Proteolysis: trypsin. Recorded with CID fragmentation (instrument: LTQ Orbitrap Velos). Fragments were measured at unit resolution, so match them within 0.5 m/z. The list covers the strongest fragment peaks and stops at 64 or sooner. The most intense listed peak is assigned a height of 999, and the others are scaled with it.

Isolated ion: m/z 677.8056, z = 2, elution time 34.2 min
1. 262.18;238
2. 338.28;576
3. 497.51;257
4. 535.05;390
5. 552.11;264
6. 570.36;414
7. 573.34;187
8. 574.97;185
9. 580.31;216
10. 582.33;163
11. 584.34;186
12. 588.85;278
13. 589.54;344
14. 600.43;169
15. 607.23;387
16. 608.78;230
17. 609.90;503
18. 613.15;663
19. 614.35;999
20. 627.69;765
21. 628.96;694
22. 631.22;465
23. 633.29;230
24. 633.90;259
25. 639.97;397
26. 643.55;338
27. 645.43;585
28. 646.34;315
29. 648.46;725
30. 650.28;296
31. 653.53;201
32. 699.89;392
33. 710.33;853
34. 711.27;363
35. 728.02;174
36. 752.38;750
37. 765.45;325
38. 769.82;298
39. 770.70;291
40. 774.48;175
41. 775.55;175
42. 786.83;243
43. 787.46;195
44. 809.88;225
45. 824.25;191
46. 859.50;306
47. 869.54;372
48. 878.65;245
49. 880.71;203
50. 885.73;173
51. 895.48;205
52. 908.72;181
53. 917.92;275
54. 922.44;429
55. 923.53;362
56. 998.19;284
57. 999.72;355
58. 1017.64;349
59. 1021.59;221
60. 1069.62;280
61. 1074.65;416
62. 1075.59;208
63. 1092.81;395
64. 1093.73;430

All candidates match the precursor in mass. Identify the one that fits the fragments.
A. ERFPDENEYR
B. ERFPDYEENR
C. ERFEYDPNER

A
Matched ions (b and y): 9 for A, 6 for B and 4 for C.

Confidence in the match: 0.99
Matched peaks: y2 = 338.28 | b5 = 645.43 | b5 iso1 = 646.34 | y5 = 710.33 | y5 iso1 = 711.27 | b6 = 774.48 | y7 = 922.44 | b8 = 1017.64 | y8 = 1069.62